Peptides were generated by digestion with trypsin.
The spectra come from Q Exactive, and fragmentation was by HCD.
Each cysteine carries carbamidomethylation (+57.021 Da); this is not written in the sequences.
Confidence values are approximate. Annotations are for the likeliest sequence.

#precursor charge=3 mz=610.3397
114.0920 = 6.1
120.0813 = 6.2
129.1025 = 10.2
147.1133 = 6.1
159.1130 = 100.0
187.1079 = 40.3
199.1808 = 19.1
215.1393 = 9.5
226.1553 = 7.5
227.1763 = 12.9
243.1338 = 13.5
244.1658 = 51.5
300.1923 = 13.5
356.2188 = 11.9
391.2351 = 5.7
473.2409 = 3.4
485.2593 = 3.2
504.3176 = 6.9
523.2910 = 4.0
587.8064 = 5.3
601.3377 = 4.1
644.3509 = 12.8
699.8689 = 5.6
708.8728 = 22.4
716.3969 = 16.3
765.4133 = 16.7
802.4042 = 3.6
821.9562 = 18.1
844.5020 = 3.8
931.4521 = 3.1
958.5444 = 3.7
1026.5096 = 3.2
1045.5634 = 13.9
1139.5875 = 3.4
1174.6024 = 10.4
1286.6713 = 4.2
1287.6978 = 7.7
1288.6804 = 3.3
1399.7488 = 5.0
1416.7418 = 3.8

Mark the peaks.
y(1)	147.1133
y(2)	244.1658
y(3)	391.2351
y(4)	504.3176
y(6)	716.3969
y(7)	844.5020
y(8)	958.5444
y(9)	1045.5634
y(9)++	523.2910
y(10)	1174.6024
y(10)++	587.8064
y(11)	1287.6978
y(11)++	644.3509
y(12)	1416.7418
y(12)++	708.8728
y(13)++	765.4133
y(14)++	821.9562
b(2)	187.1079
b(3)	300.1923
y(1)-H2O	129.1025
y(2)-H2O	226.1553
y(5)-H2O	601.3377
y(12)-H2O++	699.8689
a(2)	159.1130
int LL-CO	199.1808
int LE-CO	215.1393
int LL	227.1763
int LE	243.1338
int LLE	356.2188
int PDLF	473.2409
int LELE	485.2593
imm(F)	120.0813

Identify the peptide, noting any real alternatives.
SVLLELESNKPDLFPK, 0.99

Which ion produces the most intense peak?
At m/z 159.1130 the ion is a(2), which denotes the first 2 residues (SV), charge 1+, minus CO.